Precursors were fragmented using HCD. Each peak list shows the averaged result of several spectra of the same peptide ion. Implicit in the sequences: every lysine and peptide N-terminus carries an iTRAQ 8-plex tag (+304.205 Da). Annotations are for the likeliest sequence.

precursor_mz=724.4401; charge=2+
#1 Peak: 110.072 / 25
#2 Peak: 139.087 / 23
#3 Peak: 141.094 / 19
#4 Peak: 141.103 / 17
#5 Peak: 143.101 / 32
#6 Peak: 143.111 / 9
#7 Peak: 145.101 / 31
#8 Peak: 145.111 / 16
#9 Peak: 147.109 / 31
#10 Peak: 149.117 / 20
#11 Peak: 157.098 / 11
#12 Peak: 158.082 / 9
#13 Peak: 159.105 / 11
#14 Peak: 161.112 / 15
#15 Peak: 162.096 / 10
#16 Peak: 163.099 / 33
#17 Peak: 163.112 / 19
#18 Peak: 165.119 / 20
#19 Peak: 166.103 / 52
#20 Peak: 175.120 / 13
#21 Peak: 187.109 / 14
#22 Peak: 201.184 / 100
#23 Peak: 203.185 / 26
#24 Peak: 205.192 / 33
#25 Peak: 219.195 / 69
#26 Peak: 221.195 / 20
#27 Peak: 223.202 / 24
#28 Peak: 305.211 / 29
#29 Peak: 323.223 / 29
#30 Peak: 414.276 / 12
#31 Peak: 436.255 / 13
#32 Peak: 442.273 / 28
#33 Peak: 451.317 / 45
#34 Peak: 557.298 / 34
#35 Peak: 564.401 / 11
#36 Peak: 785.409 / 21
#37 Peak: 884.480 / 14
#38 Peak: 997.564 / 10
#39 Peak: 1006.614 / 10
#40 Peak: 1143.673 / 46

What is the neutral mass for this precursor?
Computed: 1446.866 Da. Method: (m/z − 1.00728) × 2.

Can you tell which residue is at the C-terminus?
Lysine, K.

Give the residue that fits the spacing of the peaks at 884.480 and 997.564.
For a gap of 113.084, the match is leucine or isoleucine (L/I), with residue mass 113.084.

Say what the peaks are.
451.317 y_1 +K
564.401 y_2 +L
1006.614 y_6
442.273 b_1 +H
557.298 b_2 +D
785.409 b_4 +VE
884.480 b_5 +V
997.564 b_6 +L
414.276 a_1
110.072 H immonium
305.211 cleaved tag

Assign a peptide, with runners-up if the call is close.
HDVEVLK
Match probability: 0.99

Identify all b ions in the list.
b1, b2, b4, b5 and b6.

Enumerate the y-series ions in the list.
y1, y2 and y6.

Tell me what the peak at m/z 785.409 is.
Ion: b_4. m/z: 785.409. Corresponds to the first 4 residues (HDVE), charge 1+.